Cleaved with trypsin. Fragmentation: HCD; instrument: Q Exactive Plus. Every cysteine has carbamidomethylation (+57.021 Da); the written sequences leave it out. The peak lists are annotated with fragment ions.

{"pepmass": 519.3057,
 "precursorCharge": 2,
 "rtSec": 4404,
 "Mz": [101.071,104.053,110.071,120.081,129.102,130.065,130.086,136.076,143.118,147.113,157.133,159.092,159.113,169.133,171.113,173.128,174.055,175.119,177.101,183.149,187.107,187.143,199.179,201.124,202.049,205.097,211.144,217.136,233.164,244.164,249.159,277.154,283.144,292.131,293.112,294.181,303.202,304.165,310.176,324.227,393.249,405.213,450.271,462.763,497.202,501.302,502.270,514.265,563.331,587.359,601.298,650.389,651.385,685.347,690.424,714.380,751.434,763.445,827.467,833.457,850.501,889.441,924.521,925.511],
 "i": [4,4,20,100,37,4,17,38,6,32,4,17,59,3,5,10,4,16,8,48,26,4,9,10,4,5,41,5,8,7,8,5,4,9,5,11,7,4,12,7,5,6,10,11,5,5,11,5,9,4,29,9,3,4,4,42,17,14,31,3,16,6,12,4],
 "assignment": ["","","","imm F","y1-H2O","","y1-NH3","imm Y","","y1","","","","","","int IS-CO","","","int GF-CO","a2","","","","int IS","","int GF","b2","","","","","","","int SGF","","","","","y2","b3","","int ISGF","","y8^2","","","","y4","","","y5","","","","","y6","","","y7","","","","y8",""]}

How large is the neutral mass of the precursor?
It is 1036.597 Da, since (m/z − 1.00728) × 2 gives that value.

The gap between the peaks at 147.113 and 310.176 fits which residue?
A gap of 163.063 fits tyrosine (Y), residue mass 163.063.

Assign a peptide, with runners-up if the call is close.
LPLISGFYK
Match confidence: high

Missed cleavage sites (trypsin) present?
There are none.

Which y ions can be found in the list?
y1, y2, y4, y5, y6, y7 and y8.

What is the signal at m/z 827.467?
The annotation at m/z 827.467 is y7, which stands for the last 7 residues (LISGFYK), charge 1+.

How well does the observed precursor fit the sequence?
The calculated value is m/z 519.3051, and the resulting error is +1.1 ppm.